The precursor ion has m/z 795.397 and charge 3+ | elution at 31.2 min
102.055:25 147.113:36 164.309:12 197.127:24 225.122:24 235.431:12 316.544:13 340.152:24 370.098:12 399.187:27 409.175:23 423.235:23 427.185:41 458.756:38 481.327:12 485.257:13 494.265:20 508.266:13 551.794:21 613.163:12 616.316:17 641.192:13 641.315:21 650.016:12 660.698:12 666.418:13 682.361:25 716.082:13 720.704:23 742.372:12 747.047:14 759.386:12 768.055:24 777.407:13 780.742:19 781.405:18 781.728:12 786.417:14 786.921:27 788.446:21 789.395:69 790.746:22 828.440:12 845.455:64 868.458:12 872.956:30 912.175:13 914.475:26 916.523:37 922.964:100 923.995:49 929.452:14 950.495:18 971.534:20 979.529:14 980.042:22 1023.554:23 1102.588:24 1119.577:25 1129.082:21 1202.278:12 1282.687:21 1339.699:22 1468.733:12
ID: [Gln->pyro-Glu]-QLDSLTARTPSEGEAGTQRQQK
Reliability: 99%
Mods: cyclisation to pyroglutamate on the N-terminus
Share of listed intensity explained: 44%
Backbone bonds with an ion: 13 of 21
Species: Homo sapiens
Order not fixed by the main ion series: Q1-L2, A7-R8, P10-S11, G13-E14, T17-Q21
Ions assigned: 102.055 -> immonium E; 147.113 -> y_1; 197.127 -> a_2; 225.122 -> b_2; 340.152 -> b_3; 399.187 -> a_4; 409.175 -> b_4-H2O; 423.235 -> y_7++; 427.185 -> b_4; 458.756 -> y_8++; 485.257 -> b_9++; 551.794 -> y_10++; 616.316 -> y_11++; 641.315 -> b_6; 788.446 -> y_6; 789.395 -> precursor-H2O+++; 828.440 -> y_7-NH3; 845.455 -> y_7; 868.458 -> b_8; 922.964 -> y_17++

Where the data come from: The sample was obtained from Homo sapiens. The proteins were cleaved with trypsin. The technique used to fragment the peptides was HCD.